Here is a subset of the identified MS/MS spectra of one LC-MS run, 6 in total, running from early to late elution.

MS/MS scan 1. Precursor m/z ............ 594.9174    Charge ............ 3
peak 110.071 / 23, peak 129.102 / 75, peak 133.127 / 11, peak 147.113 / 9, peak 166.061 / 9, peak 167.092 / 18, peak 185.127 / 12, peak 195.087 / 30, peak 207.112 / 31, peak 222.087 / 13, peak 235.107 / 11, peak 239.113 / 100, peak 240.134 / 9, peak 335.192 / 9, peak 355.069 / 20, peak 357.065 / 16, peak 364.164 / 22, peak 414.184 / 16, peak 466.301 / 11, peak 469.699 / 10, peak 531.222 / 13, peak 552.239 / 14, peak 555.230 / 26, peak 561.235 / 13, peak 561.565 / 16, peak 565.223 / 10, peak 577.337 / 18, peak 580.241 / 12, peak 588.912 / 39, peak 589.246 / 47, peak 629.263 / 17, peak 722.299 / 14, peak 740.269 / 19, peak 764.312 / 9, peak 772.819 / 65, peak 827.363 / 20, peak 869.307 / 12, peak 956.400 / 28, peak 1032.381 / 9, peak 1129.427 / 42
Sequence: THTGEKPYEC[Carbamidomethyl]SEC[Carbamidomethyl]GK
Probability: 0.85
Alternatives: none in contention
Monoisotopic mass: 1781.7349 Da
Precursor error: -2.5 ppm
Backbone bonds with an ion: 11 of 14
Matched peaks:
| m/z | ion |
|---|---|
| 239.11 | b2 |
| 129.10 | y1-H2O |
| 772.82 | y13^2+ |
| 589.25 | precursor-NH3^3+ |
| 1129.43 | y9 |
| 588.91 | precursor-H2O^3+ |
| 110.07 | immonium H |
| 364.16 | y3 |
| 740.27 | y6 |
| 629.26 | y10^2+ |
| 561.57 | y14^3+ isotope |
| 722.30 | y12^2+ |
| 561.24 | y14^3+ |
| 580.24 | y5 |
| 869.31 | y7 |
| 565.22 | y9^2+ |
| 1032.38 | y8 |
| 147.11 | y1 |
| 764.31 | y13-NH3^2+ |

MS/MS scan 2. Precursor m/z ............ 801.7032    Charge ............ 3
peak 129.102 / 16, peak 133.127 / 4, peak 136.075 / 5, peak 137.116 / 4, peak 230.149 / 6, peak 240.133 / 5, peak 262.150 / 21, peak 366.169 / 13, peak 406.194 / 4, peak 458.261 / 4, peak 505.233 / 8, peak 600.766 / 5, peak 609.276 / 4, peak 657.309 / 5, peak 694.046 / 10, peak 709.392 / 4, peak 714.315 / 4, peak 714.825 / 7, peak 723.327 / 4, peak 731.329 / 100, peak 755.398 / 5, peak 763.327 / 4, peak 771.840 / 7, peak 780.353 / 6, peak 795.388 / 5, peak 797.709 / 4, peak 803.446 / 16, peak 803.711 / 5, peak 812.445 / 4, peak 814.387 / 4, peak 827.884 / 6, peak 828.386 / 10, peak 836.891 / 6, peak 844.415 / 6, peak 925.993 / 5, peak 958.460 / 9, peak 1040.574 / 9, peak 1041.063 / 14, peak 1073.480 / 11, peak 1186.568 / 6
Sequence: QKQKADEEEMLDNLPEAGDSR
Probability: 0.90
Alternatives: none in contention
Monoisotopic mass: 2402.1020 Da
Precursor error: -5.9 ppm
Backbone bonds with an ion: 7 of 20
Organism: Homo sapiens
Matched peaks:
| m/z | ion |
|---|---|
| 731.33 | y7 |
| 262.15 | y2 |
| 366.17 | y7^2+ |
| 1073.48 | y10 |
| 828.39 | b14-NH3^2+ |
| 958.46 | y9 |
| 505.23 | y5 |
| 771.84 | b13-NH3^2+ |
| 714.83 | b12-NH3^2+ |
| 827.88 | b14-H2O^2+ |
| 844.42 | y8 |
| 836.89 | b14^2+ |
| 780.35 | b13^2+ |
| 1186.57 | y11 |
| 657.31 | b11-NH3^2+ |
| 240.13 | b2-NH3 |
| 600.77 | b10-NH3^2+ |
| 609.28 | b10^2+ |
| 723.33 | b12^2+ |

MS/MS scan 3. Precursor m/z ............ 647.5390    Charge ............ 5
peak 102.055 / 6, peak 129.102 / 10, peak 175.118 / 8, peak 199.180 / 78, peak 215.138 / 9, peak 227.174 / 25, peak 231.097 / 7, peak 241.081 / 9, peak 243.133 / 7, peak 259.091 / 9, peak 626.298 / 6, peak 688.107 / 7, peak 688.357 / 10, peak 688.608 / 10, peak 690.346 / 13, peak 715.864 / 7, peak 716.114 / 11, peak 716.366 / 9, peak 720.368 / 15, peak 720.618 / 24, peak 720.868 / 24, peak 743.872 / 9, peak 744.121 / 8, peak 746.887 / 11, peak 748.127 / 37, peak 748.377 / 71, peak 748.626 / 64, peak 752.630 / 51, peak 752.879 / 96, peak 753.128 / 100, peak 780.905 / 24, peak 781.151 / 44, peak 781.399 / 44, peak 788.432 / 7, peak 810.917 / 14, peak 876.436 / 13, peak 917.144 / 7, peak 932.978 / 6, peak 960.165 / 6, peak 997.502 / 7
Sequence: LLEEEEEKLKQLMQLKEEQERYIER
Probability: 0.90
Alternatives: none in contention
Monoisotopic mass: 3232.6649 Da
Precursor error: -2.0 ppm
Backbone bonds with an ion: 9 of 24
Organism: Homo sapiens
Matched peaks:
| m/z | ion |
|---|---|
| 199.18 | a2 |
| 227.17 | b2 |
| 810.92 | y12^2+ |
| 876.44 | y13^2+ |
| 690.35 | y10^2+ |
| 746.89 | y11^2+ |
| 175.12 | y1 |
| 917.14 | y21^3+ |
| 932.98 | y14^2+ |
| 102.06 | immonium E |
| 626.30 | y9^2+ |

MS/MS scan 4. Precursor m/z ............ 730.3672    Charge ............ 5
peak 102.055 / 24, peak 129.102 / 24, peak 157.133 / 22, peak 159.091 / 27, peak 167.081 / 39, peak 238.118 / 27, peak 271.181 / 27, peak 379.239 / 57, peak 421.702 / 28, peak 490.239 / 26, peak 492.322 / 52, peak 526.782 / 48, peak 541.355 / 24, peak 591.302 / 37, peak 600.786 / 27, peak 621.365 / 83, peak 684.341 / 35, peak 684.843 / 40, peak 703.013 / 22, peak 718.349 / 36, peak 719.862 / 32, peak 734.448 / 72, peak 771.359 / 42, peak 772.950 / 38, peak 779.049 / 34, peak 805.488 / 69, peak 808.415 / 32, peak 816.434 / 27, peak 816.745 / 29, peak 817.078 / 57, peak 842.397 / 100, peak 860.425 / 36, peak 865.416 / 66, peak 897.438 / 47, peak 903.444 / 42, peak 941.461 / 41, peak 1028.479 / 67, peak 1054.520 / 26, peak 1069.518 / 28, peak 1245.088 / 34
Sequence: ARGDLEEAVQMLVEGKEEGPAAWEGPNQDLPRR
Probability: 0.90
Alternatives: none in contention
Monoisotopic mass: 3646.7798 Da
Precursor error: +5.4 ppm
Backbone bonds with an ion: 12 of 32
Organism: Homo sapiens
Matched peaks:
| m/z | ion |
|---|---|
| 842.40 | b8 |
| 817.08 | y22^3+ isotope |
| 526.78 | y9^2+ |
| 771.36 | b7 |
| 941.46 | b9 |
| 684.84 | y11^2+ isotope |
| 591.30 | y10^2+ |
| 860.43 | y23^3+ |
| 684.34 | y11^2+ |
| 779.05 | y21^3+ |
| 719.86 | y12^2+ |
| 816.75 | y22^3+ |
| 1069.52 | b10 |
| 421.70 | b8^2+ |
| 159.09 | immonium W |
| 271.18 | y4^2+ |
| 600.79 | b11^2+ |
| 102.06 | immonium E |
| 541.36 | y4 |
| 703.01 | y19^3+ |

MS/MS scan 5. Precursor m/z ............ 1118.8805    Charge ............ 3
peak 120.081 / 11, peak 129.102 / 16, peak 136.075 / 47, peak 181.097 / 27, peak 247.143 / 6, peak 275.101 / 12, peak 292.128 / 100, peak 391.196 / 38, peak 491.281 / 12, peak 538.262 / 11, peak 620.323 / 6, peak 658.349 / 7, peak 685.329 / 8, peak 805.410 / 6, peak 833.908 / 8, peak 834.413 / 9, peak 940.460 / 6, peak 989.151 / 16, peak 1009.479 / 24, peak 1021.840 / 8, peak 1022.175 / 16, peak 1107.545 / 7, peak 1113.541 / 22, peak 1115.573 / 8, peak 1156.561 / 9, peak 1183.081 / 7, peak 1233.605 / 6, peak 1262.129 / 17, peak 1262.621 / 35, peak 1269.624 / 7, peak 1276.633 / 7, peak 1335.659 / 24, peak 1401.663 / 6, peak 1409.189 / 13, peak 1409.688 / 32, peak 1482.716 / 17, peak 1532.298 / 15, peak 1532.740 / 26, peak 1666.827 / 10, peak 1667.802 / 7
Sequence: YQVFFFGTHETAFLGPKDLFPYEESKEK
Probability: 0.99
Alternatives: none in contention
Monoisotopic mass: 3353.6285 Da
Precursor error: -2.6 ppm
Backbone bonds with an ion: 14 of 27
Organism: Homo sapiens
Matched peaks:
| m/z | ion |
|---|---|
| 292.13 | b2 |
| 136.08 | immonium Y |
| 391.20 | b3 |
| 1262.62 | y22^2+ isotope |
| 1409.69 | y24^2+ isotope |
| 1335.66 | y23^2+ |
| 1009.48 | y8 |
| 1262.13 | y22^2+ |
| 1482.72 | y25^2+ |
| 1022.18 | y26^3+ isotope |
| 129.10 | y1-H2O |
| 1409.19 | y24^2+ |
| 491.28 | y4 |
| 275.10 | b2-NH3 |
| 120.08 | immonium F |
| 538.26 | b4 |
| 1666.83 | y14 |
| 834.41 | y14^2+ isotope |
| 1156.56 | y9 |
| 685.33 | b5 |
| 833.91 | y14^2+ |
| 1021.84 | y26^3+ |
| 1183.08 | y20^2+ |
| 1269.62 | y10 |
| 620.32 | y5 |
| 247.14 | int. VF |
| 805.41 | y13^2+ |
| 1233.61 | y21^2+ |

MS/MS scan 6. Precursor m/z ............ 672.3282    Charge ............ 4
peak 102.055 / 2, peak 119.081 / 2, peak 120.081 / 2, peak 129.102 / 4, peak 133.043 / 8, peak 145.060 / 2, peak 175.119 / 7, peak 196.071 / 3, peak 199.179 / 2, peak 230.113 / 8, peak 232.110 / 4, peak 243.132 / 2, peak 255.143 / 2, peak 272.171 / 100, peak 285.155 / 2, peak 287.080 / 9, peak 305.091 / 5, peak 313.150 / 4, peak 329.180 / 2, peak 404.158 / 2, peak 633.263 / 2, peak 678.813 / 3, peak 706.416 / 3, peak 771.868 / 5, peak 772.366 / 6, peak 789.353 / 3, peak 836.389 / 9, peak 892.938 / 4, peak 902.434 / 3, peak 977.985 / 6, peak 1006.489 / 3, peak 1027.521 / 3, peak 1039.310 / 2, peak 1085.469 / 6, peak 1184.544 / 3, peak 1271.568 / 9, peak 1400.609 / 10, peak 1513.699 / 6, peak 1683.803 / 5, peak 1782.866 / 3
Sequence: GSC[Carbamidomethyl]VTQVGLLESVYEMFRKDDPR
Probability: 0.99
Alternatives: none in contention
Monoisotopic mass: 2685.2891 Da
Precursor error: -2.0 ppm
Backbone bonds with an ion: 12 of 22
Organism: Homo sapiens
Matched peaks:
| m/z | ion |
|---|---|
| 272.17 | y2 |
| 287.08 | b3-H2O |
| 836.39 | y13^2+ |
| 133.04 | immonium C(cam) |
| 230.11 | int. TQ |
| 175.12 | y1 |
| 977.99 | y16^2+ |
| 772.37 | y12^2+ isotope |
| 771.87 | y12^2+ |
| 305.09 | b3 |
| 892.94 | y14^2+ |
| 789.35 | b8 |
| 1027.52 | y17^2+ |
| 902.43 | b9 |
| 678.81 | y10^2+ |
| 633.26 | b6 |
| 329.18 | int. VTQ |
| 120.08 | immonium F |
| 243.13 | int. LE |
| 285.16 | int. QVG |
| 145.06 | b2 |
| 404.16 | b4 |
| 255.14 | y2-NH3 |
| 102.06 | immonium E |

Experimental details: The sample originates from Homo sapiens. Conditions of this sample: extract: whole proteome; method: triplex SILAC (light/medium/heavy), basic reversed-phase fractionation, Q Exactive; silac mix: light lenalidomide 1 uM, medium lenalidomide 10 uM, heavy DMSO; fraction: 06. Proteolytic enzyme: trypsin. Ion dissociation was performed by HCD.